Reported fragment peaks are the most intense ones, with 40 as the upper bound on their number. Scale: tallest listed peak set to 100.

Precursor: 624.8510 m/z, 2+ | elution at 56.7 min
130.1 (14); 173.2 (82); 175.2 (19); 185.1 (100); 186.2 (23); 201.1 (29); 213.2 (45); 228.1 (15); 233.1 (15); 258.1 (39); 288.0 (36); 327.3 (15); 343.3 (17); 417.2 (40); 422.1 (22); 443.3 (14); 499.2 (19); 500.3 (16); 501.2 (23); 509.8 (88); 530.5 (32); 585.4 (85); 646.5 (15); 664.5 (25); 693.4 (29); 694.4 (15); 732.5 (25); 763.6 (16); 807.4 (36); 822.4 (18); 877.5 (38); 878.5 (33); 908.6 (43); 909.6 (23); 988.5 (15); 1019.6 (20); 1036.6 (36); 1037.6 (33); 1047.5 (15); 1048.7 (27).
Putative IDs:
1. LVQTNYLELR: 0.99
Chemical formula: C56H93N15O17 | Theoretical neutral mass: 1247.6874 Da | Error: +0.0 ppm | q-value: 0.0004
Fragment matches: 175.2 = y1; 417.2 = y3; 530.5 = y4; 693.4 = y5; 807.4 = y6; 908.6 = y7; 1036.6 = y8; 213.2 = b2; 185.1 = a2; 694.4 = y5 iso1; 909.6 = y7 iso1

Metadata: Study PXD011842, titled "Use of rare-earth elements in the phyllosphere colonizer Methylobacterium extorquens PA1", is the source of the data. Derived from Methylorubrum extorquens PA1. Sample conditions: strain: PA1; material: bacterial cells. Proteolysis: trypsin. How were the spectra acquired? On Orbitrap Fusion, using HCD. Fragments were measured at unit resolution, so match them within 0.5 m/z.